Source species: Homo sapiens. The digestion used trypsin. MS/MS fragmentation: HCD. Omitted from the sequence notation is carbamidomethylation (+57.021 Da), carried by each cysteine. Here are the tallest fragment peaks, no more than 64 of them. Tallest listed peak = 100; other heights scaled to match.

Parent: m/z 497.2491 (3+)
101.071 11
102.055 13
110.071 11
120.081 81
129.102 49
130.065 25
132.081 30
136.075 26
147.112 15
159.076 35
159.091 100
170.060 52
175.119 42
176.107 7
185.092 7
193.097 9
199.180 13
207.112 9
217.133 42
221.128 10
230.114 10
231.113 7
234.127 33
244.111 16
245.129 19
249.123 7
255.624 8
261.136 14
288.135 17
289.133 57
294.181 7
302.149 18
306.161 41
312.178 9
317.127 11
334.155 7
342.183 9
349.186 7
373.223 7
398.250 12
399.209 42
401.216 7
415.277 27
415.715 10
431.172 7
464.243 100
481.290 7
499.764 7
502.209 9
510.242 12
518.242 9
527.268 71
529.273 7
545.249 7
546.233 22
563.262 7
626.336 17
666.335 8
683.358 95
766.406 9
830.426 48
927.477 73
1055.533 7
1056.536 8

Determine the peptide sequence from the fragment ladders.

Precursor record: m/z 497.2491 | charge 3+ | neutral mass 1488.725 Da.

The y ladder begins at 19.018 (water plus a proton) and is read from the C-terminus:
y1 175.119: +156.101 = R
y2 312.178: +137.059 = H
y3 399.209: +87.031 = S
y4 527.268: +128.059 = Q
y5 626.336: +99.068 = V
y6 683.358: +57.022 = G
y7 830.426: +147.068 = F
y8 927.477: +97.051 = P
y ion 1055.533: +128.056 = a gap that may be Q, or A + G (this step gives no order)
Between the last y ion and the whole peptide (MH+): 434.20 = a gap (residues unknown)

The b ions, taken from the N-terminus, build up from a proton (1.007):
b2 334.155: +333.148 = a gap that may be F + W (this step gives no order)
b ion 563.262: +229.107 = a gap that may be Q + T (this step gives no order)

Across the two ladders, b 334.155 to the complement of y 1055.533: 101.05 = T

These steps get as far as (333.148 Da)T(128.056 Da)PFGVQSHR, leaving the gaps open.

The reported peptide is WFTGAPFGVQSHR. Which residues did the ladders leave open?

333.148: WF, 333.148 by calculation
128.056: GA, 128.059 by calculation
The peptide's calculated mass is 1488.726 Da.

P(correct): 99%
Peaks accounted for: 175.119: y1, 312.178: y2, 399.209: y3, 527.268: y4, 626.336: y5, 683.358: y6, 342.183: y6^2+, 830.426: y7, 415.715: y7^2+, 927.477: y8, 464.243: y8^2+, 499.764: y9^2+, 1055.533: y10, 334.155: b2, 563.262: b5, 510.242: y4-NH3, 255.624: y4-NH3^2+, 666.335: y6-NH3, 545.249: b5-H2O, 306.161: a2, 159.076: internal-TG, 217.133: internal-PF-CO, 221.128: internal-FT-CO, 230.114: internal-TGA, 231.113: internal-FT-H2O, 245.129: internal-PF, 249.123: internal-FT, 302.149: internal-PFG, 401.216: internal-PFGV, 529.273: internal-PFGVQ, 101.071: Imm-Q, 110.071: Imm-H, 120.081: Imm-F, 159.091: Imm-W, 1056.536: y10 iso1